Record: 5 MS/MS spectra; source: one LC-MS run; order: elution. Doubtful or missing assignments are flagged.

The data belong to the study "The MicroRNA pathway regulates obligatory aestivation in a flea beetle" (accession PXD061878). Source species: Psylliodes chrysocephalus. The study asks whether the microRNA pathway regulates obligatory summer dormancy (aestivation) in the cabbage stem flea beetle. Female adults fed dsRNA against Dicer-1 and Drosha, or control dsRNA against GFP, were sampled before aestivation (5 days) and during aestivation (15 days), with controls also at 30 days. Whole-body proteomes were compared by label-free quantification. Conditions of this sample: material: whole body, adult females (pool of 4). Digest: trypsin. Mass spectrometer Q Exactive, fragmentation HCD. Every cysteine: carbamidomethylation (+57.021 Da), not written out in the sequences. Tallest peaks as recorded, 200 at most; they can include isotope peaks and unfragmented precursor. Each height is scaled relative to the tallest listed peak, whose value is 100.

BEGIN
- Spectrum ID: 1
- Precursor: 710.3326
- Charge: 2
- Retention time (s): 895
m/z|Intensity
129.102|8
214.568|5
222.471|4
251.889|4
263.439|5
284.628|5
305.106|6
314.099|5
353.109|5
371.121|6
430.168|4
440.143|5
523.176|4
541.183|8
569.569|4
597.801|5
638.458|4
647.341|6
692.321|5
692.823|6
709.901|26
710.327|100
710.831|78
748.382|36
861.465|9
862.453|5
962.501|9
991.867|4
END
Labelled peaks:
y5	647.341
y6 +T	748.382
y7 +I	861.465
y8 +T	962.501
b3 +(pyro)-QDS	314.099
b4 +G	371.121
y1-H2O	129.102
b4-H2O	353.109
b5-H2O	440.143
b6-H2O	541.183
Putative peptide: (pyro)-QDSGSTITQDKEK
Confidence in the match: 90%
Observed mass: 1418.651 Da

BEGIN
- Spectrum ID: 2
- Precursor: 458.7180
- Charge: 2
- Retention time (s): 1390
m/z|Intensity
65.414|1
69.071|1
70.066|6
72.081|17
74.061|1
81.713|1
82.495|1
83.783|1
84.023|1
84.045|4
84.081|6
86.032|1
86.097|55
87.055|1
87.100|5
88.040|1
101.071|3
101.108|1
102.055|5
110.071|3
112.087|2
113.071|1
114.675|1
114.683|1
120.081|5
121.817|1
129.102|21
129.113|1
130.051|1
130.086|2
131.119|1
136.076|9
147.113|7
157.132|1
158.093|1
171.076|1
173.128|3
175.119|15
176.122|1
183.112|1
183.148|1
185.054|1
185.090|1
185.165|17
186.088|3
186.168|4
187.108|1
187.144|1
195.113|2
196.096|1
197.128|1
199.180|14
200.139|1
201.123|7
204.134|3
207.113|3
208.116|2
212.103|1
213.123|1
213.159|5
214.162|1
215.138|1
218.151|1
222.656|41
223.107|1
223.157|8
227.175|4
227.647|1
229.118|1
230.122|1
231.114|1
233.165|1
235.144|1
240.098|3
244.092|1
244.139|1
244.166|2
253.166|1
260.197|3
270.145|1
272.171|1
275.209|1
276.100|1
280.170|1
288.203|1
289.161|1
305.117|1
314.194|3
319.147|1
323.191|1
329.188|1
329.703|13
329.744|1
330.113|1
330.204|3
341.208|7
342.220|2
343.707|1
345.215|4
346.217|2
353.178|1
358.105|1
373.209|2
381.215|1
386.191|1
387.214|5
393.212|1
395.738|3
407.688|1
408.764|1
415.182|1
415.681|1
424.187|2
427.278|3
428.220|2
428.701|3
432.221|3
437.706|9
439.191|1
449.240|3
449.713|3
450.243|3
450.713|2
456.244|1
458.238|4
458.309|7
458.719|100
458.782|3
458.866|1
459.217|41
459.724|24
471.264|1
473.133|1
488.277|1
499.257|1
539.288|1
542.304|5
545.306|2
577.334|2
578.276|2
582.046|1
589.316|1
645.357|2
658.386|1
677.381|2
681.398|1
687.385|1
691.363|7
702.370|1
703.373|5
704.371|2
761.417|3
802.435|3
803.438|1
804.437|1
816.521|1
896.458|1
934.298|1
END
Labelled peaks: nothing assigned
Putative peptide: not identified
Observed mass: 915.421 Da

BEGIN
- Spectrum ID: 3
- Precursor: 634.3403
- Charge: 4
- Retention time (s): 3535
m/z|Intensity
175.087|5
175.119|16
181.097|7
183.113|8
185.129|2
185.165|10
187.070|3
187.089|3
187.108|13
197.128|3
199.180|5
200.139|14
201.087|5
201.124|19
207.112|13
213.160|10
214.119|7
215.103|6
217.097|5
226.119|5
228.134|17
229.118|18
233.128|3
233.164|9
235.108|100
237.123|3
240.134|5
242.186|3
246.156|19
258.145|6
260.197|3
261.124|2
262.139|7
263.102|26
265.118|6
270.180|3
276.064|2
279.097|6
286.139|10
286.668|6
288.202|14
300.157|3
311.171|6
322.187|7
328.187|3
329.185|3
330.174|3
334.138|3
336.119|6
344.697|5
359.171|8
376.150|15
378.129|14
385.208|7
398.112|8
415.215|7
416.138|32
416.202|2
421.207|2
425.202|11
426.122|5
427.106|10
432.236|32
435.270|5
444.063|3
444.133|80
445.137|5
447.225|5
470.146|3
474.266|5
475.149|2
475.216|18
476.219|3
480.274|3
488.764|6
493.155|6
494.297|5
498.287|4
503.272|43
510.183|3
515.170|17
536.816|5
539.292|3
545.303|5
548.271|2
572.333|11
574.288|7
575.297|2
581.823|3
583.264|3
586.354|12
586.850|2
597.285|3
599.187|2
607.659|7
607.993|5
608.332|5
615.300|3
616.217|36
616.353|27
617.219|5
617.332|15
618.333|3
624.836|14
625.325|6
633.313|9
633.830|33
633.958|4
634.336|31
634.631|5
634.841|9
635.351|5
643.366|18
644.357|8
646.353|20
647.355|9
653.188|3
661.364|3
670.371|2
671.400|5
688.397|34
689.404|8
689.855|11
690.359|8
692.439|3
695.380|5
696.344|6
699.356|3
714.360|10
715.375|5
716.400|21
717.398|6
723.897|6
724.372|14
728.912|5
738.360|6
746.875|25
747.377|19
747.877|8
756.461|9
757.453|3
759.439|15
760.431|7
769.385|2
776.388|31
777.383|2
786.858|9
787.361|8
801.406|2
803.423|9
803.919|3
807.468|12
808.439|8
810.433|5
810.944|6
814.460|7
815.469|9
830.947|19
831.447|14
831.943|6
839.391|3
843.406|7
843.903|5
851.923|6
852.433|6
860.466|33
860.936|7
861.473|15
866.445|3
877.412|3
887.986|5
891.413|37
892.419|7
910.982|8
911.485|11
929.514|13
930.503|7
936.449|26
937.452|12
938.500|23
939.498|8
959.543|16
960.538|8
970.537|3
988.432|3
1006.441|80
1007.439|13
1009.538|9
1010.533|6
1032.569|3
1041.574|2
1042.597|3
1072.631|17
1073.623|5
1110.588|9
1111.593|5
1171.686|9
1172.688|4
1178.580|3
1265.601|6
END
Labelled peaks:
y2 +DK	262.139
y3 +Y	425.202
y5 +WL	724.372
y6 +D	839.391
y7 +P	936.449
y9 +NK	1178.580
y10 +S	1265.601
y11++ +L	689.855
y12++ +N	746.875
y13++ +I	803.423
b2 +KI	242.186
b5 +PYD	617.332
b6 +V	716.400
b7 +V	815.469
b8 +N	929.514
b9 +I	1042.597
y12-NH3++	738.360
y14-NH3++	851.923
b12-NH3++	670.371
parent++++	634.336
b5 iso1	618.333
y11++ iso1	690.359
b6 iso1	717.398
y12++ iso1	747.377
y12++ iso2	747.877
y13++ iso1	803.919
y7 iso1	937.452
Putative peptide: KIPYDVVNINLSNKPDWLYDK
Confidence in the match: 90%
Observed mass: 2533.332 Da
Another precursor seems to contribute: DFDDCLAWAR (2+, m/z 634.77): y1 175.119, y2 246.156, b2 263.102, b3 378.129, y3 432.236, b4 493.155, y4 503.272, b5 653.188, y6 776.388, y7 891.413, y8 1006.441

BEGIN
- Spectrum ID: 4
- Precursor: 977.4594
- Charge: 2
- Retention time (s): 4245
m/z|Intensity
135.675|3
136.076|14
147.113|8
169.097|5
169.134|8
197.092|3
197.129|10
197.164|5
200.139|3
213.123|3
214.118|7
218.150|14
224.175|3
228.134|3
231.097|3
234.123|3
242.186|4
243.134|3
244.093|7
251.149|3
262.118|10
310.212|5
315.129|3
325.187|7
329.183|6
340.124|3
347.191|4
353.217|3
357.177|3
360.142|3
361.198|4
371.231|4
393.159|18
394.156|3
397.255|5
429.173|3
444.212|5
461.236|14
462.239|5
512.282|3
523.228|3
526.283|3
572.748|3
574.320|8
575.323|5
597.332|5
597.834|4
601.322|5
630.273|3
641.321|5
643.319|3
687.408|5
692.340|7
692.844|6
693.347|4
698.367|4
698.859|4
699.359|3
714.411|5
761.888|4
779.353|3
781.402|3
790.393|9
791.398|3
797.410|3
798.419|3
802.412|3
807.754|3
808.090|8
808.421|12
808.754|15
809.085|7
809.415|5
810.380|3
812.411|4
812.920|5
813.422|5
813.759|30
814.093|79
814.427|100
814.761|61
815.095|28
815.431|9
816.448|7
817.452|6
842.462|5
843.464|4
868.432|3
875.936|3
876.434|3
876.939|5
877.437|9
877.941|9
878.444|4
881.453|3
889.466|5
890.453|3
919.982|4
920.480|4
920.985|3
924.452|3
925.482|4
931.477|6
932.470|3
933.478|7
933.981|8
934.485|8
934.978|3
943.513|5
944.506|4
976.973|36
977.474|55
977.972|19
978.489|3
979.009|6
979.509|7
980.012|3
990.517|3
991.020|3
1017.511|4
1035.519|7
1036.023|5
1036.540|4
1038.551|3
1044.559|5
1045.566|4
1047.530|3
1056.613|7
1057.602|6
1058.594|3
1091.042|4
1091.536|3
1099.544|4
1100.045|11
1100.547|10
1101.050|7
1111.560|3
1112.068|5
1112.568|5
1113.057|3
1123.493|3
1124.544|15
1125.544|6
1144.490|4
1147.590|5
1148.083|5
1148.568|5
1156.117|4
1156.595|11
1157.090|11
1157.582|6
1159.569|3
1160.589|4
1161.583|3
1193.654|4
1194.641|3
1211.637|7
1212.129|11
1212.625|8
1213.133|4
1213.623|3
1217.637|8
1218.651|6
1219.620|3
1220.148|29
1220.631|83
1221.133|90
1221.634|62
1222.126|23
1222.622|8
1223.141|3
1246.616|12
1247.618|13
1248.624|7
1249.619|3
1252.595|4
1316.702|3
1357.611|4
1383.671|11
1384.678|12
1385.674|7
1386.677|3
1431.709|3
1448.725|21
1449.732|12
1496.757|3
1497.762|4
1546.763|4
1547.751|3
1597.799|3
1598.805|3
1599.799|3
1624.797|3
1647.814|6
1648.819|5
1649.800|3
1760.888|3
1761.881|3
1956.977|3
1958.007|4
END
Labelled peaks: nothing assigned
Putative peptide: unidentified
Observed mass: 1952.904 Da

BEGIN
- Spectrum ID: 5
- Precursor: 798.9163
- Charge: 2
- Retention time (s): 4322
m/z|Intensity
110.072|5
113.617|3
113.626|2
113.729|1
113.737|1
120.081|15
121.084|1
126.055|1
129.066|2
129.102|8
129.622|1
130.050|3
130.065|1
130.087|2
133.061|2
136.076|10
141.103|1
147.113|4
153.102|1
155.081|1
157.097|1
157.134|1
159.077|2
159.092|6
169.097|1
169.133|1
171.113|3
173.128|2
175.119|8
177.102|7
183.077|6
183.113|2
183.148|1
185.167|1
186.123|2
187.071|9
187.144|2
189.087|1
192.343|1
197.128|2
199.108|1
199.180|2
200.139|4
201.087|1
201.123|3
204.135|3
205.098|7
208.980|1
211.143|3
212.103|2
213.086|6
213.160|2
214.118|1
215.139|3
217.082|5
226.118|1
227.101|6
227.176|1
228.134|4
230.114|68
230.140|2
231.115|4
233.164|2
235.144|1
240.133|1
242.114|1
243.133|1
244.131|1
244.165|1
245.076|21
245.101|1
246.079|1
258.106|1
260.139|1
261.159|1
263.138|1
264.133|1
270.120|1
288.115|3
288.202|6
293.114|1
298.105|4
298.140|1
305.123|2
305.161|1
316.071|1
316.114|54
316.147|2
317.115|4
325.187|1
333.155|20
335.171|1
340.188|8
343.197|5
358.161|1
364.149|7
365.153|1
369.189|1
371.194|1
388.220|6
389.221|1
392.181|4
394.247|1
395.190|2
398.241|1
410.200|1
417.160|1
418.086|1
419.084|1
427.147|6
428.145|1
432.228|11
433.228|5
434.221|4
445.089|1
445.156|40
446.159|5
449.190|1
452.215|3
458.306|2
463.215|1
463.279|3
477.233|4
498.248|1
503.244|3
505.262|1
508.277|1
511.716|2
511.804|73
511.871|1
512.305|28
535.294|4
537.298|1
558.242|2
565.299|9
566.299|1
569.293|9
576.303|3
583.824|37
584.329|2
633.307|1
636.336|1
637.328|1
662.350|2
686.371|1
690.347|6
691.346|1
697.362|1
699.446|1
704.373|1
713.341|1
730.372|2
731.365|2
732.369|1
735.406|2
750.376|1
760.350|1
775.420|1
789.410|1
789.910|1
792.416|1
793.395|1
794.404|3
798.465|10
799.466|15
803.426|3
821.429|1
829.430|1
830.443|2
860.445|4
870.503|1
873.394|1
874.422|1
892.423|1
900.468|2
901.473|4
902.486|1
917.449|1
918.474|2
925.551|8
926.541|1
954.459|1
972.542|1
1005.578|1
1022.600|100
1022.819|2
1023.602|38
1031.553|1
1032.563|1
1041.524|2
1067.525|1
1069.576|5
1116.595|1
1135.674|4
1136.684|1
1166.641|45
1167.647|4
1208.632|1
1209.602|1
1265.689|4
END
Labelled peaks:
y1 +N	133.061
y2 +P	230.114
y3 +L	343.197
y5 +PE	569.293
y8 +GPA	794.404
b2 +VY	263.138
b3 +E	392.181
b4 +L	505.262
b5 +A	576.303
b7 +GG	690.347
b8 +I	803.426
b9 +G	860.445
y2-H2O	212.103
y2-NH3	213.086
y3-H2O	325.187
a2	235.144
a7	662.350
immonium Y	136.076
y2 iso1	231.115
b7 iso1	691.346
Putative peptide: VYELAGGIGPAPELPN
Confidence in the match: 85%
Alternatives: another sequence or form - 15%
Observed mass: 1595.818 Da